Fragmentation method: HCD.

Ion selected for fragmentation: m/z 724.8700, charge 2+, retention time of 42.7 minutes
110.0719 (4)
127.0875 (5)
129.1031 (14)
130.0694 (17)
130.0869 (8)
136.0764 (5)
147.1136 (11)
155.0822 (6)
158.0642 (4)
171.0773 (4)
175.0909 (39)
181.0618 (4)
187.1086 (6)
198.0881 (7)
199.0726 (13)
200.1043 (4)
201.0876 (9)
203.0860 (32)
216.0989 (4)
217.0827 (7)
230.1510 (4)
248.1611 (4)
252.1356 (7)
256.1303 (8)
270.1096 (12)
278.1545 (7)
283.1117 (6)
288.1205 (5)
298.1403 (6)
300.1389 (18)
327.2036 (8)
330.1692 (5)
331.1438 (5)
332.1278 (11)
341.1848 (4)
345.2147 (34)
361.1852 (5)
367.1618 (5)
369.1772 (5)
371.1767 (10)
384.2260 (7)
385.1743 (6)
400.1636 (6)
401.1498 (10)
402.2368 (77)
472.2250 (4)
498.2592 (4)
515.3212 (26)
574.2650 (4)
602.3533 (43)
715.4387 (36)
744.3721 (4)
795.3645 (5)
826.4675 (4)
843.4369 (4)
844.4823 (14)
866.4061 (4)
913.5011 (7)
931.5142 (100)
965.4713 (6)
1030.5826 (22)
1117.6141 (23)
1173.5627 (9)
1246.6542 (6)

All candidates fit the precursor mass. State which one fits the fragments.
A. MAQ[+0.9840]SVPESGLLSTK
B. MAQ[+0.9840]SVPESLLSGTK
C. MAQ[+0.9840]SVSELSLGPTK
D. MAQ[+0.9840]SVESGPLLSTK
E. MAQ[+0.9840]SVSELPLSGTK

The answer is C. b and y ions with a match: 8 for A, 8 for B, 14 for C, 9 for D and 11 for E.

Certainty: 99%
Assigned peaks:
931.5142: y(9)
402.2368: y(4)
602.3533: y(6)
175.0909: a(2)
715.4387: y(7)
345.2147: y(3)
203.0860: b(2)
515.3212: y(5)
1117.6141: y(11)
1030.5826: y(10)
844.4823: y(8)
129.1031: y(1)-18
199.0726: internal Q[+0.9840]S-18
270.1096: internal AQ[+0.9840]S-18
332.1278: b(3)
147.1136: y(1)
401.1498: b(4)-18
201.0876: internal AQ[+0.9840]
327.2036: y(3)-18
256.1303: internal GPT
130.0869: y(1)-17
217.0827: internal Q[+0.9840]S
384.2260: y(4)-18
913.5011: y(9)-18
155.0822: internal GP
1246.6542: y(12)
187.1086: internal SV
288.1205: internal AQ[+0.9840]S
127.0875: internal GP-28
330.1692: internal SEL
248.1611: y(2)
230.1510: y(2)-18
826.4675: y(8)-18